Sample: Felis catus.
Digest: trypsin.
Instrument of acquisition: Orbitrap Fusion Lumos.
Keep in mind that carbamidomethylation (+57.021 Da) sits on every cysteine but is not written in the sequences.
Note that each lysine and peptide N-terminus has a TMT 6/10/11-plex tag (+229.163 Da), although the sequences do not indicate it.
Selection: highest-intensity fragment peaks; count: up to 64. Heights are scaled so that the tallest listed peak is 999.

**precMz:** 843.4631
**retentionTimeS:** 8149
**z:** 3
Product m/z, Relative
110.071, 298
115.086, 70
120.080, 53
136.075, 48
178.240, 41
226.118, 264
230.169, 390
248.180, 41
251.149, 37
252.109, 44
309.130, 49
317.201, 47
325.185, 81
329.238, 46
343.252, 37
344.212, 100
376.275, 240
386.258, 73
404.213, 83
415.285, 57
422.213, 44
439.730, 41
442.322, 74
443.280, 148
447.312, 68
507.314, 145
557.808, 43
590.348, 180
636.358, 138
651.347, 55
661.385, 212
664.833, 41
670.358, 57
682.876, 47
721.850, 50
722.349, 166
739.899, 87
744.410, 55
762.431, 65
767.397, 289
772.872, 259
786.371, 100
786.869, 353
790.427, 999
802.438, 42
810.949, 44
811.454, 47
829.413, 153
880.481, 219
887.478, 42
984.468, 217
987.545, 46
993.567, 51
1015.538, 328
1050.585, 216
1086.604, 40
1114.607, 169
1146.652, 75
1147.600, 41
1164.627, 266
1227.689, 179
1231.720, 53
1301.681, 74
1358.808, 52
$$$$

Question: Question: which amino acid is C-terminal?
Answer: Lysine, K.

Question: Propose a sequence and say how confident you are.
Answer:
- NVFAEPQVLHNGLIMEMK 99%

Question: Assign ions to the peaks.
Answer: y1 376.28, y2 507.31, y3 636.36, y4 767.40, y5 880.48, y6 993.57, y7 1050.59, y8 1164.63, y9 1301.68, y9^2 651.35, b1 344.21, b2 443.28, b3 590.35, b4 661.39, b5 790.43, b6 887.48, b7 1015.54, b8 1114.61, b9 1227.69, b10^2 682.88, b11^2 739.90, y8-17 1147.60, a2 415.29, a5 762.43, a7 987.55, a8 1086.60, internal PQ 226.12, internal LH 251.15, internal HN 252.11, internal HNG 309.13, internal PQV 325.19, internal LHNG 422.21, immonium H 110.07, immonium F 120.08, tag ion 230.17